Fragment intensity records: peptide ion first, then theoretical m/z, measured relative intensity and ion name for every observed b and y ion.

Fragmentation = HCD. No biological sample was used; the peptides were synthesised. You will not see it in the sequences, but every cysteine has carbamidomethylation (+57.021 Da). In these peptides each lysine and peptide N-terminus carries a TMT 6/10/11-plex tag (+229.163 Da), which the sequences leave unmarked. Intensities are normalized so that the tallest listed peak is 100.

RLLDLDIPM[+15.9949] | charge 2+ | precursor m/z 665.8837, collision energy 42
- 166.053 | 41 y1
- 263.106 | 94 y2
- 364.237 | 38 b4 2+
- 376.190 | 1 y3
- 386.271 | 8 b1
- 420.779 | 4 b5 2+
- 478.292 | 100 b6 2+
- 499.355 | 2 b2
- 534.834 | 2 b7 2+
- 583.361 | 1 b8 2+
- 612.439 | 4 b3
- 727.466 | 29 b4
- 840.550 | 6 b5
- 955.577 | 77 b6
- 1068.661 | 2 b7

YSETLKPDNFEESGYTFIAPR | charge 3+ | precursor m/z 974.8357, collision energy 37
- 175.119 | 18 y1
- 272.172 | 28 y2
- 343.209 | 20 y3
- 393.234 | 34 b1
- 456.293 | 8 y4
- 480.266 | 14 b2
- 590.853 | 89 b6 2+
- 603.361 | 11 y5
- 609.308 | 32 b3
- 639.379 | 2 b7 2+
- 696.892 | 100 b8 2+
- 704.409 | 10 y6
- 710.356 | 38 b4
- 753.914 | 22 b9 2+
- 823.440 | 28 b5
- 827.448 | 14 b10 2+
- 867.472 | 4 y7
- 891.969 | 22 b11 2+
- 924.494 | 14 y8
- 956.491 | 17 b12 2+
- 1000.007 | 8 b13 2+
- 1011.526 | 32 y9
- 1028.517 | 21 b14 2+
- 1050.534 | 10 y16 2+
- 1107.076 | 3 y17 2+
- 1110.049 | 11 b15 2+
- 1140.568 | 23 y10
- 1157.599 | 7 y18 2+
- 1160.573 | 10 b16 2+
- 1180.698 | 9 b6
- 1234.107 | 3 b17 2+
- 1265.637 | 8 y20 2+
- 1269.611 | 16 y11
- 1290.649 | 2 b18 2+
- 1326.168 | 2 b19 2+
- 1374.694 | 10 b20 2+
- 1392.777 | 2 b8
- 1416.679 | 10 y12
- 1530.722 | 39 y13
- 1645.749 | 3 y14
- 1742.802 | 38 y15

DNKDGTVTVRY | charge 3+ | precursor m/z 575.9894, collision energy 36
- 182.081 | 6 y1
- 345.197 | 29 b1
- 408.753 | 6 b3 2+
- 459.240 | 6 b2
- 466.266 | 100 b4 2+
- 494.777 | 18 b5 2+
- 538.298 | 6 y4
- 545.301 | 59 b6 2+
- 594.835 | 53 b7 2+
- 634.364 | 6 y9 2+
- 637.367 | 12 y5
- 645.359 | 53 b8 2+
- 691.385 | 35 y10 2+
- 694.893 | 24 b9 2+
- 795.436 | 59 y7
- 910.463 | 6 y8

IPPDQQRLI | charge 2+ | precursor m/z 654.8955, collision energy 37
- 132.102 | 1 y1
- 245.186 | 2 y2
- 343.254 | 94 b1
- 401.287 | 2 y3
- 435.246 | 6 y7 2+
- 440.307 | 4 b2
- 483.772 | 29 y8 2+
- 529.346 | 2 y4
- 532.806 | 11 b7 2+
- 589.348 | 1 b8 2+
- 652.387 | 16 b4
- 657.404 | 36 y5
- 772.431 | 7 y6
- 780.445 | 4 b5
- 869.484 | 12 y7
- 908.504 | 2 b6
- 966.537 | 100 y8

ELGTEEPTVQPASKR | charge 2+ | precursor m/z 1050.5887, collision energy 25
- 175.119 | 20 y1
- 359.213 | 24 b1
- 472.297 | 19 b2
- 529.318 | 6 b3
- 606.867 | 16 y9 2+
- 630.366 | 14 b4
- 671.388 | 14 y10 2+
- 759.409 | 42 b5
- 787.499 | 48 y5
- 871.486 | 48 y14 2+
- 888.451 | 100 b6
- 915.557 | 30 y6
- 963.533 | 8 b14 2+
- 1185.620 | 27 b9
- 1212.726 | 89 y9
- 1313.679 | 36 b10
- 1341.769 | 34 y10
- 1470.811 | 10 y11
- 1628.880 | 13 y13
- 1741.965 | 10 y14

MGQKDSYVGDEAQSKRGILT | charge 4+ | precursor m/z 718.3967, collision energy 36
- 233.150 | 6 y2
- 361.211 | 18 b1
- 452.278 | 12 b4 2+
- 509.791 | 100 b5 2+
- 553.307 | 24 b6 2+
- 601.875 | 41 y9 2+
- 634.839 | 41 b7 2+
- 666.396 | 82 y10 2+
- 684.373 | 29 b8 2+
- 712.884 | 12 b9 2+
- 752.420 | 18 y12 2+
- 770.398 | 71 b10 2+
- 771.410 | 24 b15 3+
- 801.954 | 12 y13 2+
- 818.452 | 12 y18 3+
- 834.919 | 29 b11 2+
- 837.459 | 24 y19 3+
- 870.437 | 6 b12 2+
- 883.486 | 6 y14 2+
- 927.002 | 29 y15 2+